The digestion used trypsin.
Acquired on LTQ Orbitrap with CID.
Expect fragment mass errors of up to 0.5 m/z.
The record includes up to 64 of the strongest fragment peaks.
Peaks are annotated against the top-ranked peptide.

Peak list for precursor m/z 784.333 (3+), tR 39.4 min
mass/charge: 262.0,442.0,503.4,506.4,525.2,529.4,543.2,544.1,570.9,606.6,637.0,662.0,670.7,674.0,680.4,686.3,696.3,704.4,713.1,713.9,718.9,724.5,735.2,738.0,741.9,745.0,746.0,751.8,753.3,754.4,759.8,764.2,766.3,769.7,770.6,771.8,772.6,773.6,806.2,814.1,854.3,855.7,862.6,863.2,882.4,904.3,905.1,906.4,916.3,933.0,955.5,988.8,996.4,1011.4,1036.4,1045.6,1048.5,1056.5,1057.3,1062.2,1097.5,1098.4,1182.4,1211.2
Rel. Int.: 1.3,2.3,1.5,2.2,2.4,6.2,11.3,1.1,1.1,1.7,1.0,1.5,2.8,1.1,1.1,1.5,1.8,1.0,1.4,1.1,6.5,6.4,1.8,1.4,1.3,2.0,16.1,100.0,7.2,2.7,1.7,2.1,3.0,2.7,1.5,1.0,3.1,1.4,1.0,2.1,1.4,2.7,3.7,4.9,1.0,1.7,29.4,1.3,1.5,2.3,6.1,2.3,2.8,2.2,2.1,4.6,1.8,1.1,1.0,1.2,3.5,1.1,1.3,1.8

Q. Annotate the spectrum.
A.
- prec-H3PO4+++, 751.8
- y16++, 905.1
- b6+, 543.2
- y7+, 753.3
- y13++, 724.5
- y5+, 529.4
- y17++, 955.5
- b20++, 1045.6
- b13++, 670.7
- b20-H3PO4++, 996.4
- y7+ isotope, 754.4
- b6-H2O+, 525.2
- b19++, 988.8
- y9+, 1011.4
- y9++, 506.4
- b20-H2O++, 1036.4
- b6+ isotope, 544.1

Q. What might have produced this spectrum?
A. APSGETPPS[Phospho]PPLEEEGS[Phospho]PGLSR
Posterior probability: 98%

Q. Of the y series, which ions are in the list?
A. y5, y7, y9, y13, y16 and y17.

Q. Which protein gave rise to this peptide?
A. Zinc finger protein 219 (Znf219, Q6IQX8), residues 694 to 715 (shared; other genes: 1).